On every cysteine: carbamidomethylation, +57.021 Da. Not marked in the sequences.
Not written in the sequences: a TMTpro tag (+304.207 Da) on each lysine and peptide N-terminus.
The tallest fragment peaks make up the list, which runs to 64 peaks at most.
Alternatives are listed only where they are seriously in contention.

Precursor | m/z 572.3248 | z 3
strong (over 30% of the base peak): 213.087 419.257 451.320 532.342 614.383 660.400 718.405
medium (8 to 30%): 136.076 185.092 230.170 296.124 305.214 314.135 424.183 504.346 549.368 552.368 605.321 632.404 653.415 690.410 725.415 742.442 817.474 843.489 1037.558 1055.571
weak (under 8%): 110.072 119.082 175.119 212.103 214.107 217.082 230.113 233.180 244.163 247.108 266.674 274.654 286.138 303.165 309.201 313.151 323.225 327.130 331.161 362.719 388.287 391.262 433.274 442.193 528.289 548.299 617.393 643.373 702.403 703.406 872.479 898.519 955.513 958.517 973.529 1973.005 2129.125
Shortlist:
1. NLQPDTQYK (confidence 0.99)
Modifications: only the fixed ones; Monoisotopic mass: 1713.9547 Da; Precursor mass error: -1.2 ppm; Matched intensity: 69%; Protein match: Collagen alpha-1(XII) chain (COL12A1, A0A9F2NBY7); Taxon: Python bivittatus
Ion assignments: 451.320: y1+; 614.383: y2+; 742.442: y3+; 843.489: y4+; 958.517: y5+; 1055.571: y6+; 528.289: y6++; 419.257: b1+; 532.342: b2+; 660.400: b3+; 872.479: b5+; 973.529: b6+; 725.415: y3-NH3+; 1037.558: y6-H2O+; 643.373: b3-NH3+; 955.513: b6-H2O+; 391.262: a1+; 504.346: a2+; 632.404: a3+; 185.092: PD-CO internal; 212.103: TQ-H2O internal; 213.087: PD internal; 217.082: DT internal; 230.113: TQ internal; 296.124: PDT-H2O internal; 314.135: PDT internal; 442.193: QPDT internal; 136.076: imm. Y; 305.214: cleaved tag

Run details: Sample organism: Python bivittatus. Sample details: material: heart ventricle tissue; mixed: pooled feeding timepoints (TMT multiplex). Proteins were proteolysed with trypsin. The instrument was Q Exactive HF-X. These are deconvoluted peaks, so an ion of higher charge, the precursor included, can appear at its 1+ m/z.